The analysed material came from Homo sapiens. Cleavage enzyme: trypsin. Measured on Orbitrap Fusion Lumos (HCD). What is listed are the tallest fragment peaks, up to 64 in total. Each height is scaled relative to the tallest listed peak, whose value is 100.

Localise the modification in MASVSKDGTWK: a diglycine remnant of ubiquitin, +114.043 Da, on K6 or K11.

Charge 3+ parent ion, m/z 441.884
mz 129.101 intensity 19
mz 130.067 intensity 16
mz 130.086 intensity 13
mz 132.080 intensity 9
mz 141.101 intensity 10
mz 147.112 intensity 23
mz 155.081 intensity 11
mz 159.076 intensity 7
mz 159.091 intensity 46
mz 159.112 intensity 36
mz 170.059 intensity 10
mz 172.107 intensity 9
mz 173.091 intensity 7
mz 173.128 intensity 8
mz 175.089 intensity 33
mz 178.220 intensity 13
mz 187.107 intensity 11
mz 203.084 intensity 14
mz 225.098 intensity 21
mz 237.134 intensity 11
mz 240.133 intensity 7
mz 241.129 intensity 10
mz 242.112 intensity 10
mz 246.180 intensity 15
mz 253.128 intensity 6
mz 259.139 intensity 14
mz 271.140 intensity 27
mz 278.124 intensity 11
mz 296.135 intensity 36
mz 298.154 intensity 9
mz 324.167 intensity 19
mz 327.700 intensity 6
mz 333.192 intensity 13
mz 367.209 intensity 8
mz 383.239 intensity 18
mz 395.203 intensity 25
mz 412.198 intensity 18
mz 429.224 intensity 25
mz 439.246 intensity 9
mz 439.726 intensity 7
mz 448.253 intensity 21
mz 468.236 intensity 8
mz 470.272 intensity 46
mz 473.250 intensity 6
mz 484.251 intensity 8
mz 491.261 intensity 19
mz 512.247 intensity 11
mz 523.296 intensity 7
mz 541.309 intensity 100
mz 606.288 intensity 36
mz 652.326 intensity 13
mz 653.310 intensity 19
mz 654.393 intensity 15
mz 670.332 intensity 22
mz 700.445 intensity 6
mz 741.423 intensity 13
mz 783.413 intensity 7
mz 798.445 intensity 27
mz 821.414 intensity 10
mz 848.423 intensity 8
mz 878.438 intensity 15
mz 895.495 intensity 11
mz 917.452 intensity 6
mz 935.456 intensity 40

Modification site K6, peptide MASVSK(+114.04)DGTWK. Modification at K6 explains y_1 at 147.112, y_4 at 491.261 and y_5 at 606.288; modification at K11 does not.

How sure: 99%
Peak annotations: {"imm(W)": 159.091, "y_7": 935.456, "y_5": 606.288, "a_2": 175.089, "y_1": 147.112, "y_1-18": 129.101, "y_4": 491.261, "b_2": 203.084, "y_1-17": 130.086, "y_2": 333.192, "y_7^2+": 468.236, "y_6": 848.423, "y_7-18": 917.452, "y_4-18": 473.250}